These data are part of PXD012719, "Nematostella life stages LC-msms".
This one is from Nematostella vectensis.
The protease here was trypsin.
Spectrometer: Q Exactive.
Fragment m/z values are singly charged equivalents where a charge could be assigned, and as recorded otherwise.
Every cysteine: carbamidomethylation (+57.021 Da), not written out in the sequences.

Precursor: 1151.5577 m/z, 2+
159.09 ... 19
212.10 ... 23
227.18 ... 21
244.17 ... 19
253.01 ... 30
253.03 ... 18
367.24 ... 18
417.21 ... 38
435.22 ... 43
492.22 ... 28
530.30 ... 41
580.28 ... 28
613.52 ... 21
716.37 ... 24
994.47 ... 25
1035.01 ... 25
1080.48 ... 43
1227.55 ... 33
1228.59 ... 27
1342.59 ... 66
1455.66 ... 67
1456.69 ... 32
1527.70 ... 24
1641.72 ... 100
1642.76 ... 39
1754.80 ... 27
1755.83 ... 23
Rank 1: LGYTIIDALDFSQEMLNCAK (prob. 0.90)
PTMs: only the fixed ones; Elemental formula: C101H160N24O33S2; Share of listed intensity explained: 56%; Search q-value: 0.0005; Precursor neutral mass: 2301.101 Da
Peak annotations: 227.18: internal II, 417.21: b4-H2O, 435.22: b4, 492.22: y4, 530.30: b5-H2O, 1080.48: y9, 1227.55: y10, 1342.59: y11, 1455.66: y12, 1641.72: y14, 1754.80: y15